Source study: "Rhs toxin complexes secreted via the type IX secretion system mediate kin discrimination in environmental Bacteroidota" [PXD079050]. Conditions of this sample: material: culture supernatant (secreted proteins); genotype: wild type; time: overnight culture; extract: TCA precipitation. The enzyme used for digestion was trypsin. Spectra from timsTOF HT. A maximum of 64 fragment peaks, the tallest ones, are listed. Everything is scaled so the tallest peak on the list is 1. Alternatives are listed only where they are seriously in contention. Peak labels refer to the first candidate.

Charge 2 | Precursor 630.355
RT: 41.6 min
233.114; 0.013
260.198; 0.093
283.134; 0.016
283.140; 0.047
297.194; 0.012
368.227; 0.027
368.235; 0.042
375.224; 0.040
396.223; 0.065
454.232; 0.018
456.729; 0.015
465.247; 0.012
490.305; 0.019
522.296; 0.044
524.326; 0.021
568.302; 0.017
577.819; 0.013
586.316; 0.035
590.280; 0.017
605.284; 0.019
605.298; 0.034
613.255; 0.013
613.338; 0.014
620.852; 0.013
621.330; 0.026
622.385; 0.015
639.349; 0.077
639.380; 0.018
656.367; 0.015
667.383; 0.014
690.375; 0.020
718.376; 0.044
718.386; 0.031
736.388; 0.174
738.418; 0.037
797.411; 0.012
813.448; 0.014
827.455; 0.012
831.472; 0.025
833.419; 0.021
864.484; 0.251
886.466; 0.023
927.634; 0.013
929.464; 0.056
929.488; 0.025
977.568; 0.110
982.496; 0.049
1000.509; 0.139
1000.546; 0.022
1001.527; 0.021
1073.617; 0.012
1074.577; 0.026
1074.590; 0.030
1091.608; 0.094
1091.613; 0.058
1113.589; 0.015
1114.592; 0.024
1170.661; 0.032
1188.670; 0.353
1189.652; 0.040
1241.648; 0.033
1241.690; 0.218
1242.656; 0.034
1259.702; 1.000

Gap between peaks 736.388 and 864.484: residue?
The spacing comes out at 128.096. That corresponds to lysine (K), residue mass 128.095.

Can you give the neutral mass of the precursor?
The neutral mass is 1258.695 Da, from (m/z − 1.00728) × 2.

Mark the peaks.
y2	260.198
b3	283.140
a4	368.227
y3	375.224
b4	396.223
y4	522.296
b5	524.326
y10-NH3(2+)	586.316
b6-H2O	621.330
b6	639.349
y6-H2O	718.376
y6	736.388
b7	738.418
y7	864.484
y8	977.568
b9-H2O	982.496
b9	1000.509
y9-H2O	1073.617
y9-NH3	1074.577
y9	1091.608
b10	1113.589
y10-H2O	1170.661
y10	1188.670
precursor	1259.702

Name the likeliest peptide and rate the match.
APNIKDVFN(+0.98)LK [confident, 99%]

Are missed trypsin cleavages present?
The missed-cleavage count is 1, with no cut after K5.